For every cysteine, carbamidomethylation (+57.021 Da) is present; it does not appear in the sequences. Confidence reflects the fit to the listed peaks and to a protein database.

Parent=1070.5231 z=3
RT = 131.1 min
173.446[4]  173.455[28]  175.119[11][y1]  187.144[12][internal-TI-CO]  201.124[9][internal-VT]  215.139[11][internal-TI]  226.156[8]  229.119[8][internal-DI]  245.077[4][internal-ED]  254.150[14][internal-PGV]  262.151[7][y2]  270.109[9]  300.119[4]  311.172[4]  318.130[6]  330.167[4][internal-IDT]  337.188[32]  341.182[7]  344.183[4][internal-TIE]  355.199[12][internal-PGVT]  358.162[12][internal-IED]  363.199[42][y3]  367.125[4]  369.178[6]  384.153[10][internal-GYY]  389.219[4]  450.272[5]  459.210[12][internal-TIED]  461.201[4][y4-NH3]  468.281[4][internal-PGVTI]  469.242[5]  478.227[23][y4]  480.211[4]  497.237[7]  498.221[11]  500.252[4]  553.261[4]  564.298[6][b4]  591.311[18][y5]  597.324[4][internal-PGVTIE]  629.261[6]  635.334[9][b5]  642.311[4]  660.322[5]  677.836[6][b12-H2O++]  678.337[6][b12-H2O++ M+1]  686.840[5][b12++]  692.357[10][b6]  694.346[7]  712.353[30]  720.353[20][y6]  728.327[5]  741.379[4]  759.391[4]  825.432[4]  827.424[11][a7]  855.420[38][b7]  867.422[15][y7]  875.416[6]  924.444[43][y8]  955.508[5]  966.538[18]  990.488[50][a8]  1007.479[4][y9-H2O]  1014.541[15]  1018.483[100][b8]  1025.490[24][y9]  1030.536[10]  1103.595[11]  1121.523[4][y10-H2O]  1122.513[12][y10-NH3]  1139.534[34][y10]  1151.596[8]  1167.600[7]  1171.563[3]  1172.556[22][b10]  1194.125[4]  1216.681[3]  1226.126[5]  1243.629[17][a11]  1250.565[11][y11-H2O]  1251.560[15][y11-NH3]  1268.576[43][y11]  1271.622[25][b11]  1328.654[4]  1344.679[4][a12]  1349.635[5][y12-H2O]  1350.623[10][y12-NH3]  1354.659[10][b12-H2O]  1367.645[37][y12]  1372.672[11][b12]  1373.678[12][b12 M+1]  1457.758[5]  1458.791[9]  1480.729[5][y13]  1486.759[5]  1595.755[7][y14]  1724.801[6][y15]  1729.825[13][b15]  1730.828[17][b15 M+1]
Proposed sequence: RMYLAGYYPGVTIEDIVENTGFEIDTSR
Match confidence: secure, 99%
Monoisotopic mass: 3208.5387 Da
Precursor mass error: +2.7 ppm
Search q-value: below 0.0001
Protein match: Glutaconate CoA-transferase subunit B (gctB, D5RC24)
Taxon: Fusobacterium nucleatum

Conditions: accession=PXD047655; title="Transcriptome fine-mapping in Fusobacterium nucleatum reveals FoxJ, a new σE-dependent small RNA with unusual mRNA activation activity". The sample derives from Fusobacterium nucleatum subsp. nucleatum ATCC 23726. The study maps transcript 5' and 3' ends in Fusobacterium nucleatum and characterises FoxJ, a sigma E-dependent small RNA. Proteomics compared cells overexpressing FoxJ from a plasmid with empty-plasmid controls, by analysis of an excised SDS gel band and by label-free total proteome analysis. Experimental condition: strain: ATCC 23726; material: cells; genome: NZ_CP028109.1. The digest was prepared with trypsin. The instrument in this experiment was Orbitrap Fusion; ions were fragmented by HCD.